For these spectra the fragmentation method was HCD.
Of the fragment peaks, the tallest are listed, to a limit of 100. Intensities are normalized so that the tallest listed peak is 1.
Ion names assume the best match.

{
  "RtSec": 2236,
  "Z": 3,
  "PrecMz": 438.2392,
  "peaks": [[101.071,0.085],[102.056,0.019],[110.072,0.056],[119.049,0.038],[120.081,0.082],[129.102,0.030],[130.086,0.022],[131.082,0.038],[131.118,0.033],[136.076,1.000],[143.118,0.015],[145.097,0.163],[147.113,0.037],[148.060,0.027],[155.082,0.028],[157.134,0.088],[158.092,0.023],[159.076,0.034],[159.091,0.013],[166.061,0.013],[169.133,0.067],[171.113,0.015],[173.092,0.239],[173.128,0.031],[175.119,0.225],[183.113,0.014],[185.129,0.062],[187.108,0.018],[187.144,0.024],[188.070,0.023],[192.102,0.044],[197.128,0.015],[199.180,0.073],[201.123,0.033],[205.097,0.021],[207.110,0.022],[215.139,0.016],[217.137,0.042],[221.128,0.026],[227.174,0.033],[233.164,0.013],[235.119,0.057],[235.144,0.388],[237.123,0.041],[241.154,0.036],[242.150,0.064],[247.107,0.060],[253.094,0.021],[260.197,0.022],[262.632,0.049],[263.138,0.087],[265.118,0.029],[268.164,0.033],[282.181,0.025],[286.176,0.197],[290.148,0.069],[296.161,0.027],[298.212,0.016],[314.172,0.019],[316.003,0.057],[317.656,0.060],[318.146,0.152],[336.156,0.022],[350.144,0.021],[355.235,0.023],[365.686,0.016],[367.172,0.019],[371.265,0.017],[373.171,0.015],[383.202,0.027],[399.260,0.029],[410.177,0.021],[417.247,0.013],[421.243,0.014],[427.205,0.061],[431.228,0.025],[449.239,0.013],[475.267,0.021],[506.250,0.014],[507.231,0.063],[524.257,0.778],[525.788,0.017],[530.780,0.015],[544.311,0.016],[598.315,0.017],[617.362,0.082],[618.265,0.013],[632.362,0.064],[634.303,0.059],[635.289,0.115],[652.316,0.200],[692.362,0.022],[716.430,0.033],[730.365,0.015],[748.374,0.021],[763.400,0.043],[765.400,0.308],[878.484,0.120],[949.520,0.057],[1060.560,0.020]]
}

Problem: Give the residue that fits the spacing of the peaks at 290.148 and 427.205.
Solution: The gap comes to 137.057. The residue that fits is histidine (H), residue mass 137.059.

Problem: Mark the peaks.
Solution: imm. Q = 101.071, imm. H = 110.072, imm. Y = 136.076, int. TA-CO = 145.097, int. TA-H2O = 155.082, int. AL-CO = 157.134, y1-NH3 = 158.092, int. TA = 173.092, y1 = 175.119, int. AL = 185.129, int. LL-CO = 199.180, int. LL = 227.174, int. PH = 235.119, a2 = 235.144, int. YT-CO = 237.123, int. LQ = 242.150, int. YT-H2O = 247.107, int. HD = 253.094, y4++ = 262.632, b2 = 263.138, int. YT = 265.118, int. TAL-H2O = 268.164, int. TAL = 286.176, y2 = 290.148, int. ALL = 298.212, y5-H2O++ = 317.656, y5-NH3++ = 318.146, int. YTA = 336.156, int. PHD = 350.144, int. LLQ = 355.235, y6++ = 383.202, int. TALL = 399.260, y3-NH3 = 410.177, y3 = 427.205, y7-NH3++ = 431.228, int. YTAL = 449.239, y8++ = 475.267, y4-H2O = 506.250, y4-NH3 = 507.231, y4 = 524.257, y9++ = 525.788, y10-H2O++ = 598.315, y5-H2O = 634.303, y5-NH3 = 635.289, y5 = 652.316, y6-NH3 = 748.374, y6 = 765.400, y7 = 878.484, y8 = 949.520

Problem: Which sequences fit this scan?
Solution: VYTALLQPHDR (99%)

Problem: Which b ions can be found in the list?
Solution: b2.

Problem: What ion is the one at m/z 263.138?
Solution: The peak at m/z 263.138 is b2: the first 2 residues (VY), charge 1+.

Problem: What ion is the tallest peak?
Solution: The ion observed at m/z 136.076 is imm. Y. It represents the immonium ion of tyrosine.

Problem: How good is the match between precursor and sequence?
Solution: Compared with the calculated m/z (438.2385), the error amounts to +1.7 ppm.